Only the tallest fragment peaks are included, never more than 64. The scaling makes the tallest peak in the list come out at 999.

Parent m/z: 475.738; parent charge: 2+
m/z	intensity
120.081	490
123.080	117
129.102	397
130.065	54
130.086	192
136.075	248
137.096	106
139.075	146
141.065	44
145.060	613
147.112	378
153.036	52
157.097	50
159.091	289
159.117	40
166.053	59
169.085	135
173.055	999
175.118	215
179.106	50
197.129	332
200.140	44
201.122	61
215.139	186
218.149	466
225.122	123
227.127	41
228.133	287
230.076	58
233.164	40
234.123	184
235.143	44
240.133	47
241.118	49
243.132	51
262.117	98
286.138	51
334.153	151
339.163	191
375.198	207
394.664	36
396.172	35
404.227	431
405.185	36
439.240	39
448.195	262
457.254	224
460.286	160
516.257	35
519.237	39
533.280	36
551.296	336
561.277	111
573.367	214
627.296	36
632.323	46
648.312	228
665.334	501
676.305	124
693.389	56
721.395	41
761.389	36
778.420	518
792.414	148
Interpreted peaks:
  147.112 y1 +K
  218.149 y2 +A
  404.227 y3 +W
  551.296 y4 +F
  665.334 y5 +N
  778.420 y6 +L
  173.055 b1 +[+43.0058]-E
  286.138 b2 +L
  129.102 y1-H2O
  130.086 y1-NH3
  200.140 y2-H2O
  201.122 y2-NH3
  648.312 y5-NH3
  761.389 y6-NH3
  145.060 a1
  228.133 internal LN
  234.123 internal NF-CO
  262.117 internal NF
  334.153 internal FW
  375.198 internal LNF
  448.195 internal NFW
  561.277 internal LNFW
  120.081 immonium F
  159.091 immonium W
Proposed peptide: [+43.0058]-ELNFWAK (near certain)
Modified residues: carbamylation on the N-terminus; Chemical formula: C45H63N11O12; Theoretical neutral mass: 949.4658 Da; Matched intensity: 66%; Bonds covered: 6 of 6; Species: Homo sapiens; Order taken from the database: none

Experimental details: The sample derives from Homo sapiens. Sample details: run type: fraction series; strain: HEK293; material: cells; dose: 1 mg peptide; fraction: 01. The enzyme used for digestion was trypsin. Precursors were fragmented using HCD.